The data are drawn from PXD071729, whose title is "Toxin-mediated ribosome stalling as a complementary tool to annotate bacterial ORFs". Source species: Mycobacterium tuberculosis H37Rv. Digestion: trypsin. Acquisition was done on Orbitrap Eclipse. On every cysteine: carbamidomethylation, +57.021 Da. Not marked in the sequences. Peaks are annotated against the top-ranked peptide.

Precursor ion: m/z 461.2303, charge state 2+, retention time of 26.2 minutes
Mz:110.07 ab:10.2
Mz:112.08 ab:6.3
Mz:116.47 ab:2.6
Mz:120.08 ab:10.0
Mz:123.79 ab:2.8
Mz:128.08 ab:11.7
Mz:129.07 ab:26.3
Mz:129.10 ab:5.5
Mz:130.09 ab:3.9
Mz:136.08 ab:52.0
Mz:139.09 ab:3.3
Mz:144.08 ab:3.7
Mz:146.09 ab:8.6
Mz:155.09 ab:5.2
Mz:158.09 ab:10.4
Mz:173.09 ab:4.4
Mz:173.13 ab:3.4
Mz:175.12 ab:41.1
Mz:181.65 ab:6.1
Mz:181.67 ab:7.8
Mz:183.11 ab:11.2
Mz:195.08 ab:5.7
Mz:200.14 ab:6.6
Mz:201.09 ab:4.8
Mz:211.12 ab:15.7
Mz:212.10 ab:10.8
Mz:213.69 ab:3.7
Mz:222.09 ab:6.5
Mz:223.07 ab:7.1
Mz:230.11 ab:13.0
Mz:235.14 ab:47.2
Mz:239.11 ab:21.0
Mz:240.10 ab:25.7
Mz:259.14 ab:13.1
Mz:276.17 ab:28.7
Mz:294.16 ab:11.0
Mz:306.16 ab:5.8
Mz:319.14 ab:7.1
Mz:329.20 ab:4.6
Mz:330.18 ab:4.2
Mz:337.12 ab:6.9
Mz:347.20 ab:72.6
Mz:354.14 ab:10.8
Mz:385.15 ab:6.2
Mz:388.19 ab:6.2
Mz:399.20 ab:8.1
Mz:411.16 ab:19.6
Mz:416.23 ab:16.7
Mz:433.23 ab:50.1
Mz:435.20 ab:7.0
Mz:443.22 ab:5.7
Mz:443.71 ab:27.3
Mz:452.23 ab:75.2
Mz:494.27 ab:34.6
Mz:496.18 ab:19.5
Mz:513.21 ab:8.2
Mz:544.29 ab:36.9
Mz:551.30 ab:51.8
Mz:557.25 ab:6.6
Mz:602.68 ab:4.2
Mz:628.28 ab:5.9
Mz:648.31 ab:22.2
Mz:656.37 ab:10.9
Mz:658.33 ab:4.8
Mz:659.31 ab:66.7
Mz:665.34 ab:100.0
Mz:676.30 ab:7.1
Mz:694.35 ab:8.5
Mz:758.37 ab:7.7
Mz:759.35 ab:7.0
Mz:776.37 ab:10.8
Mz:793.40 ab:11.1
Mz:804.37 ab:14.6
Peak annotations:
y1: 175.12
y2: 276.17
y3: 347.20
y4: 494.27
y5: 551.30
y6: 665.34
y7: 793.40
y1-NH3: 158.09
y2-NH3: 259.14
y3-H2O: 329.20
y3-NH3: 330.18
y6-NH3: 648.31
y7-NH3: 776.37
y7-H2O++: 388.19
b2-H2O: 239.11
b2-NH3: 240.10
b3-NH3: 354.14
b4-NH3: 411.16
b5-H2O: 557.25
b6-H2O: 628.28
precursor-H2O++: 452.23
int AT: 173.09
int NGF: 319.14
F immonium: 120.08
Best match: QQNGFATR
Probability: 99%
Modified residues: none
Theoretical neutral mass: 920.4464 Da
Error: -0.4 ppm
Intensity explained: 49%
Bonds covered: 7 of 7
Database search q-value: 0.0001
Organism: Mycobacterium tuberculosis
Neutral mass: 920.446 Da